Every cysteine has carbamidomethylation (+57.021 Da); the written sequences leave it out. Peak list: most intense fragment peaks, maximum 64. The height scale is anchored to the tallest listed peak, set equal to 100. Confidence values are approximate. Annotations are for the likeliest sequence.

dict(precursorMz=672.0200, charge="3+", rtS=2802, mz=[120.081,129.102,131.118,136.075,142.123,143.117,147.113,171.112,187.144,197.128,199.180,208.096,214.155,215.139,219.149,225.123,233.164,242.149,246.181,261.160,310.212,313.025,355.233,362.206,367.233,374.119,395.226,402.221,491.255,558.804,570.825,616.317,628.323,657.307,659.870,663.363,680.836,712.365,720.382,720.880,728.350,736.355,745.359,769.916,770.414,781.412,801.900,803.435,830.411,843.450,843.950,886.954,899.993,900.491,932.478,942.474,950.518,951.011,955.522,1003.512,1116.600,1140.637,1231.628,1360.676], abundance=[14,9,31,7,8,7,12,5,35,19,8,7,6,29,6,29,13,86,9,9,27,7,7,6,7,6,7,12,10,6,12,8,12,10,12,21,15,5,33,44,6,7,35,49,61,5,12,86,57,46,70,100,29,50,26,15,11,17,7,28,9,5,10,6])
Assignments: internal LG-CO 143.117 | internal LG 171.112 | a2+ 214.155 | b2-NH3+ 225.123 | b2+ 242.149 | b3+ 355.233 | internal EED 374.119 | b4-NH3+ 395.226 | y7++ 402.221 | y4+ 491.255 | y10++ 558.804 | y11++ 616.317 | y12++ 680.836 | y13-H2O++ 736.355 | y13++ 745.359 | y14++ 801.900 | y7+ 803.435 | y15++ 830.411 | y16++ 886.954 | y8+ 932.478 | y17-NH3++ 942.474 | y9+ 1003.512 | y10+ 1116.600 | y11+ 1231.628 | y12+ 1360.676
Peptide candidates:
* LQLGIEEDLAEPSKSQTR (0.99)
PTMs: none
Formula: C85H144N24O32
Mass error: +0.2 ppm
Residues whose order the peaks leave open: L1-Q2, P12-K14, S15-R18

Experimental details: Organism(s): Homo sapiens. Digestion was done with trypsin. The data were collected using HCD fragmentation.